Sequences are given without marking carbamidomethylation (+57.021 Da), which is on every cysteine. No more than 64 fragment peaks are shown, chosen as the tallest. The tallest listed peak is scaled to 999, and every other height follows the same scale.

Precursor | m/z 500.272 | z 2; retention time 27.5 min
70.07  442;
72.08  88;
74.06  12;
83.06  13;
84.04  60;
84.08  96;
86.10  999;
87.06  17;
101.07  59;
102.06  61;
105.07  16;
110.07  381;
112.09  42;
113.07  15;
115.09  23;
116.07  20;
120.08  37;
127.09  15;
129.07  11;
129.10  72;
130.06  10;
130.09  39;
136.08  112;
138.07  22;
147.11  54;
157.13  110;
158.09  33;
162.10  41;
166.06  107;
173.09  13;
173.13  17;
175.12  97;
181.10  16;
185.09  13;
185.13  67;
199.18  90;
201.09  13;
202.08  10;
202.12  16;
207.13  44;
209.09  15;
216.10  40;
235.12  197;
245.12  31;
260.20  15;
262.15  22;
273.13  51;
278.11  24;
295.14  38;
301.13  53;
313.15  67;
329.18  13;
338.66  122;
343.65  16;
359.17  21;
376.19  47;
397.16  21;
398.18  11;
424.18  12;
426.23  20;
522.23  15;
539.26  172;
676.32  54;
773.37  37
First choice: LLPHYNSR [50%]; alternatively ILPHYNSR [50%]
Mass alone cannot separate the I and L versions.
Explained peaks (first sequence): 70.07 -> immonium P | 86.10 -> immonium L/I | 87.06 -> immonium N | 110.07 -> immonium H | 112.09 -> immonium R-NH3 | 136.08 -> immonium Y | 158.09 -> y1-NH3 | 175.12 -> y1 | 199.18 -> a2 | 202.08 -> internal NS | 207.13 -> internal PH-CO | 235.12 -> internal PH | 245.12 -> y2-NH3 | 262.15 -> y2 | 273.13 -> internal HY-CO | 278.11 -> internal YN | 301.13 -> internal HY | 338.66 -> y5²⁺ | 359.17 -> y3-NH3 | 376.19 -> y3 | 398.18 -> internal PHY | 522.23 -> y4-NH3 | 539.26 -> y4 | 676.32 -> y5 | 773.37 -> y6

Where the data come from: Enzyme: trypsin. MS2 fragmentation method: HCD.